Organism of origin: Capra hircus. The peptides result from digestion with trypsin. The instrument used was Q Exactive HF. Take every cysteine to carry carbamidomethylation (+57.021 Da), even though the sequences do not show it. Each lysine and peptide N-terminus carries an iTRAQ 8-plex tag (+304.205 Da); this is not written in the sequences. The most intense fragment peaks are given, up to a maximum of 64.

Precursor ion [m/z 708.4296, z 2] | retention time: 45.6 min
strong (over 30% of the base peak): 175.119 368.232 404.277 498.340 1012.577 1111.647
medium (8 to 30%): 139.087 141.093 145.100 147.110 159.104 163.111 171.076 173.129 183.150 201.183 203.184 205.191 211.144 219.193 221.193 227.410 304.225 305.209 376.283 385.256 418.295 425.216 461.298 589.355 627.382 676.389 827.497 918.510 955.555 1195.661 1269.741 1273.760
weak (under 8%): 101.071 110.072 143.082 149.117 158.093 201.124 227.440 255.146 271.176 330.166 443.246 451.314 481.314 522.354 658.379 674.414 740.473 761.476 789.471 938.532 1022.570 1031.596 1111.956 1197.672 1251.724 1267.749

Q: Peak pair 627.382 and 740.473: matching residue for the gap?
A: Gap 113.091: leucine or isoleucine (L/I), residue mass 113.084.

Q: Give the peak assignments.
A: 175.119 (y1 +R), 385.256 (y3 +PL), 498.340 (y4 +L), 627.382 (y5 +E), 740.473 (y6 +L), 827.497 (y7 +S), 955.555 (y8 +Q), 1012.577 (y9 +G), 404.277 (b1 +V), 461.298 (b2 +G), 589.355 (b3 +Q), 676.389 (b4 +S), 789.471 (b5 +L), 918.510 (b6 +E), 1031.596 (b7 +L), 158.093 (y1-NH3), 271.176 (y2-NH3), 368.232 (y3-NH3), 481.314 (y4-NH3), 938.532 (y8-NH3), 658.379 (b4-H2O), 1111.647 (b8-NH3), 376.283 (a1), 761.476 (a5), 173.129 (SL-CO internal), 183.150 (LP-CO internal), 201.124 (SL internal), 211.144 (LP internal), 330.166 (SLE internal), 443.246 (SLEL internal), 101.071 (Q immonium)

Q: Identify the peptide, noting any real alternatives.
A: VGQSLELPLR 0.99

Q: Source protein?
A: Nucleoporin 210 (NUP210, A0A452F5S9), residues 551 to 560.

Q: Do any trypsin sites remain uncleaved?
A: The peptide contains none.